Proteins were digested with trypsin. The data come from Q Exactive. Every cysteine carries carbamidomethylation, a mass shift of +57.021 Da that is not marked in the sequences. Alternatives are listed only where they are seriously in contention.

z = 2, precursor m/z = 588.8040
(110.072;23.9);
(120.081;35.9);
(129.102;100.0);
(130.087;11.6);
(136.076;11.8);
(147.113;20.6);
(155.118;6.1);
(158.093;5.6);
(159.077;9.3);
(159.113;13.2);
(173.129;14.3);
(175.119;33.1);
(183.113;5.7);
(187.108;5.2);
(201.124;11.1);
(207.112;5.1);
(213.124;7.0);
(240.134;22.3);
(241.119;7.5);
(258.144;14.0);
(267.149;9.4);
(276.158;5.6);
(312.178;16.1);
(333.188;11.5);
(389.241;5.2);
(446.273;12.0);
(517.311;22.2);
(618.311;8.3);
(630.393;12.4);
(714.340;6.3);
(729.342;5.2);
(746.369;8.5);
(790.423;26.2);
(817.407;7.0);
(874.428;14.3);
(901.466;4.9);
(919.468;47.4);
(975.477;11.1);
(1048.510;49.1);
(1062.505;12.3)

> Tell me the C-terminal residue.
R, that is, arginine.

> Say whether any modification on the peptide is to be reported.
Yes. The peptide carries the following: deamidation on Q3.

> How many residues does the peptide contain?
The peptide has 10 residues.

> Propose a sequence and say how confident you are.
KEQ(+0.98)CLALGTR, 0.99

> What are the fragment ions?
175.12 is y1 | 333.19 is y3 | 446.27 is y4 | 517.31 is y5 | 630.39 is y6 | 790.42 is y7 | 919.47 is y8 | 1048.51 is y9 | 258.14 is b2 | 158.09 is y1-NH3 | 901.47 is y8-H2O | 240.13 is b2-H2O | 241.12 is b2-NH3 | 159.08 is internal-GT

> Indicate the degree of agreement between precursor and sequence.
A theoretical m/z of 588.8057 puts the error at -2.9 ppm.

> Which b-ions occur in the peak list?
b2.